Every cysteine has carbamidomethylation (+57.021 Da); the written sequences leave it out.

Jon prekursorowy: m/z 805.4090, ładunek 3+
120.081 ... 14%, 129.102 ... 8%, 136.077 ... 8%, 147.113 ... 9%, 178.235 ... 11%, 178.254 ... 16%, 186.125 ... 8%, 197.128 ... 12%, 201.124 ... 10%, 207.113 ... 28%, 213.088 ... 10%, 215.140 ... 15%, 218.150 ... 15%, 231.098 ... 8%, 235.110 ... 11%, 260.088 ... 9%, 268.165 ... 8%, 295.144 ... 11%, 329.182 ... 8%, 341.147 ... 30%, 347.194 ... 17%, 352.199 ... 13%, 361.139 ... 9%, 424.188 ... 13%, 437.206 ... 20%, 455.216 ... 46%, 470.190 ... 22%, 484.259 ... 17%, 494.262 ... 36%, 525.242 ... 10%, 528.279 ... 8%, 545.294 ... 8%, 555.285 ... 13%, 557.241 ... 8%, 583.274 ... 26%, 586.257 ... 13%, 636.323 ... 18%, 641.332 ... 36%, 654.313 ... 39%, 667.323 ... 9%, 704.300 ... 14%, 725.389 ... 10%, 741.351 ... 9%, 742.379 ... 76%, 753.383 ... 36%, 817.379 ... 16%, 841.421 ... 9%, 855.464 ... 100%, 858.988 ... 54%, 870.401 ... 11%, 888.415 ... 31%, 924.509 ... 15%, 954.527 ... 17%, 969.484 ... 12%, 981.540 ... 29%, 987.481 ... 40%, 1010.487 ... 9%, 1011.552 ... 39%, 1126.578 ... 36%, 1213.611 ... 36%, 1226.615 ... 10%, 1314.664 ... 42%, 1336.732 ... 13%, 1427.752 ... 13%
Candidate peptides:
#1 FSPAGDEIAVLTSDGVITFFEAK | 0.99
Molecular formula: C111H168N24O36 | Calculated mass: 2413.2053 Da | Mass error: -0.1 ppm | Explained intensity: 63% | Bonds covered: 16 of 22 | Organism: Caenorhabditis elegans
Matched peaks: 855.464: y7, 742.379: y6, 1314.664: y12, 987.481: b10, 1011.552: y9, 641.332: y5, 1126.578: y10, 494.262: y4, 1213.611: y11, 888.415: b9, 341.147: PAGD internal, 207.113: a2, 583.274: PAGDEI internal, 470.190: PAGDE internal, 347.194: y3, 954.527: y8, 817.379: b8, 215.140: LT internal, 218.150: y2, 120.081: imm(F), 424.188: FFE internal, 555.285: y10-NH3++, 1427.752: y13, 197.128: LT-H2O internal, 870.401: b9-H2O, 295.144: FF internal, 235.110: b2, 201.124: y2-NH3, 147.113: y1, 260.088: SDG internal, 361.139: TSDG internal, 557.241: b6-H2O, 129.102: y1-H2O, 329.182: y3-H2O

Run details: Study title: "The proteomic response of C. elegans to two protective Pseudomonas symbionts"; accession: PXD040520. The specimen is from Caenorhabditis elegans. Recorded for this sample: material: whole body; genotype: wild type; treatment: Escherichia coli OP50 (control); time: 12 h post L4 (young adult); medium: peptone-free medium plates. Protein cleavage by trypsin. Fragmentation by HCD; spectra measured on Orbitrap Fusion Lumos.